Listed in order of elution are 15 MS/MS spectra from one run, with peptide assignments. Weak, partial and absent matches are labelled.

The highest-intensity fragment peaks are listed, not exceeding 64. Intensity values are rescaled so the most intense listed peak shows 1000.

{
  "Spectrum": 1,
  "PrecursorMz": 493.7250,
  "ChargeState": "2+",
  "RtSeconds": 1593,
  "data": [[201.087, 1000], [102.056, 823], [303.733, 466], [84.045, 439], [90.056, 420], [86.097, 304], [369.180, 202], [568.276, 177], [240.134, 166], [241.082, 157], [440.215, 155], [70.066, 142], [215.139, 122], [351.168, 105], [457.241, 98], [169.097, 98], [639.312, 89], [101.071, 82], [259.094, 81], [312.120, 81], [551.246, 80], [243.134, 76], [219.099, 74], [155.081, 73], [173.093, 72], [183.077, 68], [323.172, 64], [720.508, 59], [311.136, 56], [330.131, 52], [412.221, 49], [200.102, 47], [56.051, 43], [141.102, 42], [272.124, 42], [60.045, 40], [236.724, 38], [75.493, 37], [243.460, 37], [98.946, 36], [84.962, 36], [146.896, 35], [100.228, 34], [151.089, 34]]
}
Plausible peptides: unassigned

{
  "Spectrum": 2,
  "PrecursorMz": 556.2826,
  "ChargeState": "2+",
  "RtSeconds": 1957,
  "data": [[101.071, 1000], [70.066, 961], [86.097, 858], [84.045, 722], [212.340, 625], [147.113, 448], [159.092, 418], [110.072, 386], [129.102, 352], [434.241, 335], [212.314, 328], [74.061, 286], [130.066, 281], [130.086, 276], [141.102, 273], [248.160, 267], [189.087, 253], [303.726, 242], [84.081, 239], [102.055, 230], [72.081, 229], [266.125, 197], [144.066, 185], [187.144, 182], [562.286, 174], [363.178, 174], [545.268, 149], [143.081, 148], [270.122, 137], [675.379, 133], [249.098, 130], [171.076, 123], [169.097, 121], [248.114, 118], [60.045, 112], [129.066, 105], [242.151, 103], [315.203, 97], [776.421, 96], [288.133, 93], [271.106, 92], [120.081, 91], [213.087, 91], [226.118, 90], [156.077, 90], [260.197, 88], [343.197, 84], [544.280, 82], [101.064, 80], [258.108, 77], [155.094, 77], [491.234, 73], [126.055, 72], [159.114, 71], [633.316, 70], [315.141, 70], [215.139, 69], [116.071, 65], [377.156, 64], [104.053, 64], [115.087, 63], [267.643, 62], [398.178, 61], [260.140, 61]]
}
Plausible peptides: unidentified

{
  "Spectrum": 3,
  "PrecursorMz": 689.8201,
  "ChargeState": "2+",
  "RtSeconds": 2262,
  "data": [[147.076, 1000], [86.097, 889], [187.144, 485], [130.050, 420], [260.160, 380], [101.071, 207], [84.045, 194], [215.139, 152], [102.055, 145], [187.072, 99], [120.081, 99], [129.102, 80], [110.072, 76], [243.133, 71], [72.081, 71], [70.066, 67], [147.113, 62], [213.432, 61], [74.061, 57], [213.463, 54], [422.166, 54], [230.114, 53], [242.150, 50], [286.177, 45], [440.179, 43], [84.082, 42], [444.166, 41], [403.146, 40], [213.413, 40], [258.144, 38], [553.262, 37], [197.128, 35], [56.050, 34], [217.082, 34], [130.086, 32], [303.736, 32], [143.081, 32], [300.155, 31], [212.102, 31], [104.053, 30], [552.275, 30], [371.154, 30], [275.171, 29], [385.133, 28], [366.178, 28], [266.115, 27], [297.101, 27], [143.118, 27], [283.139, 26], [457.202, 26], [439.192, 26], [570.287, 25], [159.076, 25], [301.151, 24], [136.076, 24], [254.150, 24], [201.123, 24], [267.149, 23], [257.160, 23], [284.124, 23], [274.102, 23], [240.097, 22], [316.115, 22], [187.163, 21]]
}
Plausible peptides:
- QTASSIESEGELQ [0.40]
Labelled peaks: y1 (147.08) | y2 (260.16) | b2 (230.11) | b3 (301.15) | y1-17 (130.05) | y2-18 (242.15) | y2-17 (243.13) | b2-18 (212.10) | b3-18 (283.14) | b3-17 (284.12) | b4-17 (371.15) | b5-18 (457.20) | b6-18 (570.29) | a1 (101.07) | AS internal (159.08) | EG internal (187.07) | SI internal (201.12) | ES internal (217.08) | SEG internal (274.10) | GEL internal (300.16) | EGE internal (316.12) | ESEG internal (403.15) | imm T (74.06) | imm E-18 (84.05) | imm L/I (86.10) | imm E (102.06)

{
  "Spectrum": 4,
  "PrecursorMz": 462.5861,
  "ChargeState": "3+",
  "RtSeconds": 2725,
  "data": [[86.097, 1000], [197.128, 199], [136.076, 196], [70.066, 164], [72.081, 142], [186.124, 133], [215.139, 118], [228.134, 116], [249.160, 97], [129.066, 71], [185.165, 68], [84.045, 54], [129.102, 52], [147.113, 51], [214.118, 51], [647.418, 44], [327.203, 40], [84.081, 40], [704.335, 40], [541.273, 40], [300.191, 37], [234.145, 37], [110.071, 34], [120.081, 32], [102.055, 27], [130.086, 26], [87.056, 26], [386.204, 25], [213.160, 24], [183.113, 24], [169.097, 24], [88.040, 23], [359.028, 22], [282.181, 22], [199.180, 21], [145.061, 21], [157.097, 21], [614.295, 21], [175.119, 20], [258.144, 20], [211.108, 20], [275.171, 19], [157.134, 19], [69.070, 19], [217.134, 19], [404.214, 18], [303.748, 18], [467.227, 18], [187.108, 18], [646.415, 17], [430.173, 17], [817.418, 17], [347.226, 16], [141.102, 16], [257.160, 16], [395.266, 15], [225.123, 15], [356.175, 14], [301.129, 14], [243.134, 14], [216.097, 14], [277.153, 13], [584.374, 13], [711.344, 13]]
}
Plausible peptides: no peptide assigned

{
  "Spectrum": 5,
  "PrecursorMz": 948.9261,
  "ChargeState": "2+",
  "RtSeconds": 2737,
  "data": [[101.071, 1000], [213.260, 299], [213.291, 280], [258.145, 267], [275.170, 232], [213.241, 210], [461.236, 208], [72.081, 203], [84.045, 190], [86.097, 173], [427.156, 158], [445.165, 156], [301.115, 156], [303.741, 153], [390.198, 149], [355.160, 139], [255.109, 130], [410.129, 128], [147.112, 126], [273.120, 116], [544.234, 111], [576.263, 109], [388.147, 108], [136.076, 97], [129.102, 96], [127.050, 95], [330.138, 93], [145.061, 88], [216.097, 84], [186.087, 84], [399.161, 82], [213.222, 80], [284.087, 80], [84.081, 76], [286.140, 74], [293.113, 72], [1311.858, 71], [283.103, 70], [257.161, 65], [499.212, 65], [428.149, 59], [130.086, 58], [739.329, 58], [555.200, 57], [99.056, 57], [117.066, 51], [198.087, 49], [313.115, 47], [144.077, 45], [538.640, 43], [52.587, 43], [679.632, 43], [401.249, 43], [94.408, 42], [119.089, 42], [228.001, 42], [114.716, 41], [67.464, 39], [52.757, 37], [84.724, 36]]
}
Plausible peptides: not identified

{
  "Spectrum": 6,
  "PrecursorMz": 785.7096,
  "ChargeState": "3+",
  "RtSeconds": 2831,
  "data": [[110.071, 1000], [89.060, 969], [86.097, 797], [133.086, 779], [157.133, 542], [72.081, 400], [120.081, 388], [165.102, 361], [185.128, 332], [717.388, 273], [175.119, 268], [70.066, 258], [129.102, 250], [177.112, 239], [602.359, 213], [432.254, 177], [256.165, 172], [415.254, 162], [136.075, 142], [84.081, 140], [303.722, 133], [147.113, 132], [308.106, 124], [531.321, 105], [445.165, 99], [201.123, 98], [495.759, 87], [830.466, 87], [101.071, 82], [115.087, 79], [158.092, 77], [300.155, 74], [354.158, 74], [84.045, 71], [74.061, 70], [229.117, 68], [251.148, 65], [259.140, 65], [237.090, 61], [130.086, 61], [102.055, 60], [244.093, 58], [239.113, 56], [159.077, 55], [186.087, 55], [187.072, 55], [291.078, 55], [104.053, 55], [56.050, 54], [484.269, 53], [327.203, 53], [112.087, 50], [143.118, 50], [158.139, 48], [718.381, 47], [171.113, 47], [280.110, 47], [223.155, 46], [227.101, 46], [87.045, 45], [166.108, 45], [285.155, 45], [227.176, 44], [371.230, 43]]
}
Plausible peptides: no confident match

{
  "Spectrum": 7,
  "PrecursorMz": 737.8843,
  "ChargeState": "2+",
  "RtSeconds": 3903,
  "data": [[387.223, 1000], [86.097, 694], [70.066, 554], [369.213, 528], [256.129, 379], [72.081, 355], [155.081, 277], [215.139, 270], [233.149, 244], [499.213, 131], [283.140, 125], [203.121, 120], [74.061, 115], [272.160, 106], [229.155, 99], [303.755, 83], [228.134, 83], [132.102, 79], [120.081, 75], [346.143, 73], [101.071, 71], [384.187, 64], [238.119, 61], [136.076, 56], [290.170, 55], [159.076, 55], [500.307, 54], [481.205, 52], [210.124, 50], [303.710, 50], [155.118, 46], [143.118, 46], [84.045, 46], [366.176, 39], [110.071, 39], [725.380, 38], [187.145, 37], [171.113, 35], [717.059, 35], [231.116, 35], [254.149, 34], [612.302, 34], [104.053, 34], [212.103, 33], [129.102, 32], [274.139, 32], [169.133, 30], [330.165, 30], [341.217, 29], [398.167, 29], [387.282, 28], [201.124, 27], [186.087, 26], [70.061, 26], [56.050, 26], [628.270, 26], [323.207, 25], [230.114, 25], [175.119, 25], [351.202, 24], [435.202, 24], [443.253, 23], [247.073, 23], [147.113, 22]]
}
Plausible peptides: none found

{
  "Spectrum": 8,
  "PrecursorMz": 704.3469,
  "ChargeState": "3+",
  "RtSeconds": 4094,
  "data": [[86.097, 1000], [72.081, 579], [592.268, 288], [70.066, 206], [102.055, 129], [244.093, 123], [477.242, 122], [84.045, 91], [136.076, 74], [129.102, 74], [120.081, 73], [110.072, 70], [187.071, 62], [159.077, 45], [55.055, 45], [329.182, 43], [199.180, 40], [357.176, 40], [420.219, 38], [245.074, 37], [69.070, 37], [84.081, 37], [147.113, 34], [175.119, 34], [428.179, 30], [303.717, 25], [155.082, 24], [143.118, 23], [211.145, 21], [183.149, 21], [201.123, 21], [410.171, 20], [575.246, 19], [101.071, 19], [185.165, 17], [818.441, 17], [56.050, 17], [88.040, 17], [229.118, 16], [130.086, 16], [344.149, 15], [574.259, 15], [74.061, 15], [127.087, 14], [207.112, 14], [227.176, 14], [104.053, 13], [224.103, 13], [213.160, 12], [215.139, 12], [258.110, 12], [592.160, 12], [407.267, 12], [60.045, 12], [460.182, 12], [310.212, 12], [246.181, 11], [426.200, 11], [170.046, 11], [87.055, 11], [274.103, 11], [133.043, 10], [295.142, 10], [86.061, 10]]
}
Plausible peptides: unidentified

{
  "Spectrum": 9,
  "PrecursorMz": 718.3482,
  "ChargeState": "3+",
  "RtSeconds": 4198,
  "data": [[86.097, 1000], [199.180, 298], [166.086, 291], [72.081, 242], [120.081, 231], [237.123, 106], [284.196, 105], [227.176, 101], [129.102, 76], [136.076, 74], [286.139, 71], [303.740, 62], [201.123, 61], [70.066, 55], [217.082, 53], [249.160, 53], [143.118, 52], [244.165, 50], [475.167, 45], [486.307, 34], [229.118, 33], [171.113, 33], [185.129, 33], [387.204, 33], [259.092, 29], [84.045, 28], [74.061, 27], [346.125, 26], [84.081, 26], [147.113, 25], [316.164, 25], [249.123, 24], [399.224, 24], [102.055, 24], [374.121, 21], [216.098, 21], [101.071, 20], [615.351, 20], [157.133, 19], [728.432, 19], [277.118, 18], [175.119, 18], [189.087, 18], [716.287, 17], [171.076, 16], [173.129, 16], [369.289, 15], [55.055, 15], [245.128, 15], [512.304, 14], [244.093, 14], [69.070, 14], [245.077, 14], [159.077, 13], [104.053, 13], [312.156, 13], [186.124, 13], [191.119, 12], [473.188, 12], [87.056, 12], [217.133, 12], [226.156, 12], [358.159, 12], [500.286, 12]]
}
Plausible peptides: unidentified
Seems to contain ions of: IIGIDLGTTNSAVAVLEGGKPK, charge 3, m/z 718.41; its peaks: y1 (147.11) | b2 (227.18) | y2 (244.17) | b3 (284.20) | y5 (486.31) | b5 (512.30) | y6 (615.35) | y7 (728.43)

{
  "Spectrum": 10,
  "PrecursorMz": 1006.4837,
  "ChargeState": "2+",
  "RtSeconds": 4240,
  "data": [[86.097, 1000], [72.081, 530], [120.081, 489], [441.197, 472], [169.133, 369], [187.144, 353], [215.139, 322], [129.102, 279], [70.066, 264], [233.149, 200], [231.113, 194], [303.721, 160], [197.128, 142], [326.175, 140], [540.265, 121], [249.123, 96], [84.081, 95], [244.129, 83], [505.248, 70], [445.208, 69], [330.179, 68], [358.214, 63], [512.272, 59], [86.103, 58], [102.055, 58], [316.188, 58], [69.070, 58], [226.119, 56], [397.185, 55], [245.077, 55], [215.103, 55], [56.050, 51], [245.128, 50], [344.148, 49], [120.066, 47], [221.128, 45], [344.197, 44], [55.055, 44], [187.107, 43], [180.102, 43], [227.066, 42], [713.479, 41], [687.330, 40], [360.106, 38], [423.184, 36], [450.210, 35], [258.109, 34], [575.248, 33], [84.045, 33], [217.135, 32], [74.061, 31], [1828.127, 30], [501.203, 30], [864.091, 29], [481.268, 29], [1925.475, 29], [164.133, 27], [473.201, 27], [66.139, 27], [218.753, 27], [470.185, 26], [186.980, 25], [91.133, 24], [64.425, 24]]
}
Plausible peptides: no reliable match

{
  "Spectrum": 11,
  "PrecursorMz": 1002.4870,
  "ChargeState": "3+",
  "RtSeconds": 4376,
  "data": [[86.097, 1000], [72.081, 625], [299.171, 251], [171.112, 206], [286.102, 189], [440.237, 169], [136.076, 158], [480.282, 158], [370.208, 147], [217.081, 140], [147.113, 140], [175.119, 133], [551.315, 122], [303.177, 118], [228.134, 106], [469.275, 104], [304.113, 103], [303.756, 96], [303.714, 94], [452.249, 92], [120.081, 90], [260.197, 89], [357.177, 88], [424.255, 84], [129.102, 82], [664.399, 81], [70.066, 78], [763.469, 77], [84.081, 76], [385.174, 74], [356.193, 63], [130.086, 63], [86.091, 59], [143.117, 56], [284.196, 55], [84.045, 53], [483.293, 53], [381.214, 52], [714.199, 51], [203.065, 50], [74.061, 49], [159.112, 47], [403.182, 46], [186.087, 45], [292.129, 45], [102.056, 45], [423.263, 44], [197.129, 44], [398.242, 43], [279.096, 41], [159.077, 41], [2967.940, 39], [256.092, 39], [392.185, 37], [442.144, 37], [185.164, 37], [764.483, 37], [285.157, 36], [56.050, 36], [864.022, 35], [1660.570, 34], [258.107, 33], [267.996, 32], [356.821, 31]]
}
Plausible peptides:
- VALNALFYANGDENLAM[Oxidation]ALANEMIHQR [0.70]
- VALNALFYANGDENLAMALANEM[Oxidation]IHQR [0.15]
Protein: Ribonucleoside-diphosphate reductase (FTRO_0060910, A0A3F3H4H7) | Taxon: Fructobacillus tropaeoli
Labelled peaks, assuming the first: y1 (175.12) | y2 (303.18) | y3 (440.24) | b2 (171.11) | b3 (284.20) | b4 (398.24) | b5 (469.28) | b4-17 (381.21) | b5-17 (452.25) | a2 (143.12) | NA internal (186.09) | LN internal (228.13) | ALN internal (299.17) | ENL internal (357.18) | ALNA internal (370.21) | imm V (72.08) | imm E-18 (84.05) | imm L/I (86.10) | imm E (102.06) | imm F (120.08) | imm Y (136.08)

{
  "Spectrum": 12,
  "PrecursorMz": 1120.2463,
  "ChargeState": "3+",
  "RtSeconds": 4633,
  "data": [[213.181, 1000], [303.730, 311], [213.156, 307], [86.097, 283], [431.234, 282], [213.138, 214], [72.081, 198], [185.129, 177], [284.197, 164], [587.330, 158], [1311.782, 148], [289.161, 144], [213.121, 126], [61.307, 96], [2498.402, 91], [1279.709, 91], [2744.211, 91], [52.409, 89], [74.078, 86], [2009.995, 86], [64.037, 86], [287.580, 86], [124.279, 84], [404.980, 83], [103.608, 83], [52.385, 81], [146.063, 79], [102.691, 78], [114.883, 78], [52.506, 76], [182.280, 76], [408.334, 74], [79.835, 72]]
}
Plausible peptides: unidentified

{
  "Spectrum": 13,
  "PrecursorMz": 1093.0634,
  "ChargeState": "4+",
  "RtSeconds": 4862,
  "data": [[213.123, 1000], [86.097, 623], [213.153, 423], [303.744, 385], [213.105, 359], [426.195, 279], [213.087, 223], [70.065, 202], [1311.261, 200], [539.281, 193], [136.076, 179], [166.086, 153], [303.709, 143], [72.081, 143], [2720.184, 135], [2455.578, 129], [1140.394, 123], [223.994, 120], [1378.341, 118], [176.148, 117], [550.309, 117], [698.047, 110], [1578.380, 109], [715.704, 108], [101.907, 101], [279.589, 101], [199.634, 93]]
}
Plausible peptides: unidentified

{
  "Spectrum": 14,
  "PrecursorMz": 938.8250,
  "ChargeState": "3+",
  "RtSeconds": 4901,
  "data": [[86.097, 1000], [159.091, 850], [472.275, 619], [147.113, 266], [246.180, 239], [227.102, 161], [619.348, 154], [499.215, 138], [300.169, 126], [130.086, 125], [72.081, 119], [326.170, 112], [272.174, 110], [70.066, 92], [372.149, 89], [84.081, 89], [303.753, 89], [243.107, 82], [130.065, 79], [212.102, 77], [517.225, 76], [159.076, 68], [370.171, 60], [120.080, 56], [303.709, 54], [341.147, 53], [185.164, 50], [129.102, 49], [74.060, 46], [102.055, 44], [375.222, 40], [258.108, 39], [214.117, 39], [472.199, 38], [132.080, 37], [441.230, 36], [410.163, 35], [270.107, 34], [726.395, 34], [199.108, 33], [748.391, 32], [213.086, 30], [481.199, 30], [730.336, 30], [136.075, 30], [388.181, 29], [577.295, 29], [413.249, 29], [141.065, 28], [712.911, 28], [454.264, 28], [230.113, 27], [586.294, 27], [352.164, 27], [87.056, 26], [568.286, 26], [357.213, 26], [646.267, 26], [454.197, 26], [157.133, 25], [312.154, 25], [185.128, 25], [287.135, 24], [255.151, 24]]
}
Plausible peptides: unassigned

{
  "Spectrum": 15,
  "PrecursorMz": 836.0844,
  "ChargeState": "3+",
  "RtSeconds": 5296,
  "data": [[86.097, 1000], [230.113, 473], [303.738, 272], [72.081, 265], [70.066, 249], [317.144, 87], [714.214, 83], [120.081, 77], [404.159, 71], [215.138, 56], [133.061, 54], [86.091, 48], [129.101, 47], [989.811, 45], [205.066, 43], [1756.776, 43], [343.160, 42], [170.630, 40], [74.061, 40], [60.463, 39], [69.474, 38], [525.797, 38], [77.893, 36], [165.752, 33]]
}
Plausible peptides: no confident match

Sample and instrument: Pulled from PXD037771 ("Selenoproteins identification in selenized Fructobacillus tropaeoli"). The sample material stems from Fructobacillus tropaeoli. The sample: strain: CRL 2034; material: cell-free extract; medium: MRSf; time: 24 h growth; extract: size-exclusion chromatography selenium peak fraction, trypsin digest. Protease for the digest: trypsin. Mass spectrometer Q Exactive HF, fragmentation HCD.